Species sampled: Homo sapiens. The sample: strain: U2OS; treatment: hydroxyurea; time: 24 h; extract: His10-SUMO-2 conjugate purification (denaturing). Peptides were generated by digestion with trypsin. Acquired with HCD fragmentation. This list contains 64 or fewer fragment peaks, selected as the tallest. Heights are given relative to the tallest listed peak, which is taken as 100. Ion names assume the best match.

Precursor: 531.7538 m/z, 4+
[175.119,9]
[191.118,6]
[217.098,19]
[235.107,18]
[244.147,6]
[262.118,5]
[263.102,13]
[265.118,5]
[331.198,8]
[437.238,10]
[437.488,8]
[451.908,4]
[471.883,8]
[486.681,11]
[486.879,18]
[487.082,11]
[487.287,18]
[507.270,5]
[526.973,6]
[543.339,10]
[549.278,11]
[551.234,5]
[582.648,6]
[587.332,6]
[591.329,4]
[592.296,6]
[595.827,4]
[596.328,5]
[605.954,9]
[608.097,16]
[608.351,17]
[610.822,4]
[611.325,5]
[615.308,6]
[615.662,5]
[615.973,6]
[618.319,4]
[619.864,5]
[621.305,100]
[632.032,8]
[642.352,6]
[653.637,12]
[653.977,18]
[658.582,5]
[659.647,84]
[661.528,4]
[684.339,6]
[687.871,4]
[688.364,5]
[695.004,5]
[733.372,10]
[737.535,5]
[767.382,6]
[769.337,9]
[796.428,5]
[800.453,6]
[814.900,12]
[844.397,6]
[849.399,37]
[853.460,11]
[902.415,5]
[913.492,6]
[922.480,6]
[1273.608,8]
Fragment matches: 175.119 -> y1, 235.107 -> a2, 263.102 -> b2, 451.908 -> y12^3, 549.278 -> y14^3, 592.296 -> y15^3, 621.305 -> y16^3, 642.352 -> y5, 659.647 -> y17^3, 733.372 -> y13-17^2, 796.428 -> y7, 814.900 -> y14-17^2, 853.460 -> y8, 902.415 -> b16-17^2
Leading candidate: FDSEYERMGRGPGPLQER, probability 99%
Modified residues: none; Precursor error: +0.3 ppm; Bonds covered: 9 of 17; Protein match: Matrin-3 (MATR3, P43243); Position in protein: 246-263; Species: Homo sapiens; Residues whose order the peaks leave open: Y5-E6, R7-R10, P12-G13, P14-E17